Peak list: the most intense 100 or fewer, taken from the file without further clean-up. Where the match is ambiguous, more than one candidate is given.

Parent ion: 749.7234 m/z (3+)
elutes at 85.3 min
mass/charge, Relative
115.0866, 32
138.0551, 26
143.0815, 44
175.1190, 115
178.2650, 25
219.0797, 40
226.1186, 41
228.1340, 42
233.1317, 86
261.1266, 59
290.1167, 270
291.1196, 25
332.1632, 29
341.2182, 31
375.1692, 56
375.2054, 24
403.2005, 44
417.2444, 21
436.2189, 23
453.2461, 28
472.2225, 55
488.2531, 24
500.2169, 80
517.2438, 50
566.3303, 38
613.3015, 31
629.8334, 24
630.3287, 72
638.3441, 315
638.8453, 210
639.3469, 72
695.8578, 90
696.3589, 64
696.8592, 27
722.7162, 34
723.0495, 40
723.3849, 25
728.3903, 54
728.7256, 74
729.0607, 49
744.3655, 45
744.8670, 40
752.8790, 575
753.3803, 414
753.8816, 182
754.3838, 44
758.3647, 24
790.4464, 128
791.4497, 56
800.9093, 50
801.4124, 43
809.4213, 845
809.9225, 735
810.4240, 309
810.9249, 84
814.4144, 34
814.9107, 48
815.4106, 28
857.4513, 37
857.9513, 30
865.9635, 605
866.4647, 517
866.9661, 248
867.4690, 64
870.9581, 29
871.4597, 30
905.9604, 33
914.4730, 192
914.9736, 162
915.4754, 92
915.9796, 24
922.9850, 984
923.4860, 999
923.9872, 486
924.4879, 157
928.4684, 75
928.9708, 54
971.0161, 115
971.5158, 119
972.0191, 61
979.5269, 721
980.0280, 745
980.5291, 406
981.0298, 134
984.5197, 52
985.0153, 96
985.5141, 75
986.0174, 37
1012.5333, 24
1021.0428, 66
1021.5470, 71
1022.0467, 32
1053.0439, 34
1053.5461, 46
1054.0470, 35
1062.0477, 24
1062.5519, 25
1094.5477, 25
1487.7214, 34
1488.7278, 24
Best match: AAM[Oxidation]LNLINDNNTRPYILER
Match probability: 99%
Competing matches: none
Modified residues: oxidation on M3
Elemental formula: C96H159N29O31S
Protein: Condensin complex subunit 3 (YCG1, Q06680)
Order taken from the database: N10-R13, P14-I16, L17-E18
Peaks accounted for:
ion	m/z
a2	115.09
b2	143.08
y1	175.12
int. AM[Oxidation]	219.08
b3-CH4SO	226.12
int. LN	228.13
int. M[Oxidation]L-CO	233.13
int. M[Oxidation]L	261.13
b3	290.12
b3 M+1	291.12
int. AM[Oxidation]L	332.16
int. LNL	341.22
int. M[Oxidation]LN	375.17
a4	375.21
b4	403.20
y3	417.24
b5-CH4SO	453.25
int. M[Oxidation]LNL	488.25
b5-NH3	500.22
b5	517.24
b6-CH4SO	566.33
b6-NH3	613.30
y10-NH3++	629.83
b6	630.33
y10++	638.34
y10++ M+1	638.85
y10++ M+2	639.35
y11++	695.86
y11++ M+1	696.36
y11++ M+2	696.86
parent-CH4SO+++	728.39
parent-CH4SO+++ M+1	728.73
parent-CH4SO+++ M+2	729.06
y12-NH3++	744.37
y12-NH3++ M+1	744.87
y12++	752.88
y12++ M+1	753.38
y12++ M+2	753.88
y12++ M+3	754.38
y6	790.45
y6 M+1	791.45
y13-NH3++	800.91
y13-NH3++ M+1	801.41
y13++	809.42
y13++ M+1	809.92
y13++ M+2	810.42
y13++ M+3	810.92
b8	857.45
y14++	865.96
y14++ M+1	866.46
y14++ M+2	866.97
y14++ M+3	867.47
y15-NH3++	914.47
y15-NH3++ M+1	914.97
y15-NH3++ M+2	915.48
y15-NH3++ M+3	915.98
y15++	922.99
y15++ M+1	923.49
y15++ M+2	923.99
y15++ M+3	924.49
y16-NH3++	971.02
y16-NH3++ M+1	971.52
y16-NH3++ M+2	972.02
y16++	979.53
y16++ M+1	980.03
y16++ M+2	980.53
y16++ M+3	981.03
y17-CH4SO++	1021.04
y17-CH4SO++ M+1	1021.55
y17-CH4SO++ M+2	1022.05
y17++	1053.04
y17++ M+1	1053.55
y17++ M+2	1054.05
y12-NH3	1487.72
y12-NH3 M+1	1488.73

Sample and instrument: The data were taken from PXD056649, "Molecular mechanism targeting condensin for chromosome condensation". Sample from Saccharomyces cerevisiae. Experimental condition: material: recombinant full-length Sgo1 with condensin holo-complex; treatment: BS3 crosslinking; extract: gel band, GluC then trypsin digest. The protease here was trypsin. Spectra were acquired on Orbitrap Fusion Lumos.